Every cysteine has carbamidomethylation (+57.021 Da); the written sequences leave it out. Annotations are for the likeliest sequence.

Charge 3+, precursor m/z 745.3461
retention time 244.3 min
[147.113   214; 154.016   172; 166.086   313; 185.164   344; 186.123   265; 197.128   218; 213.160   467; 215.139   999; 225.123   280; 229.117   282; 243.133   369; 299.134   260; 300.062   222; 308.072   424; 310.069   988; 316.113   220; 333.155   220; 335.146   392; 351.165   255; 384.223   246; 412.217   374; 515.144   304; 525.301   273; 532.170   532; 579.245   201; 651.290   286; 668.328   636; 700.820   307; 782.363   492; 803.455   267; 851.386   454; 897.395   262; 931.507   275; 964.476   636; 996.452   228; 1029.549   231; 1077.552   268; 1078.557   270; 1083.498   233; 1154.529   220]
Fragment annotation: a2 = 215.139; b2-H2O = 225.123; b2 = 243.133; int. DEA = 316.113; y2 = 335.146; y11++ = 651.290; y5 = 668.328; y12++ = 700.820; y6 = 782.363; y7 = 897.395; y8 = 996.452; y9 = 1083.498; y10 = 1154.529
Candidate peptides:
  EILDEAYVM(ox)ASVDNPHVCR (0.99)
Chemical formula: C94H148N26O33S2 | Mass error: +0.9 ppm

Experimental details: The sample was sourced from Homo sapiens. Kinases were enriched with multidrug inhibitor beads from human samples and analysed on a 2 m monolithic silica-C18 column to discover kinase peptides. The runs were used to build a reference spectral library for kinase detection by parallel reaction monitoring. Conditions of this sample: extract: multidrug inhibitor bead kinase enrichment; method: 2 m monolithic silica-C18 column, Q Exactive. Proteolysis was carried out with trypsin. Fragmentation | HCD.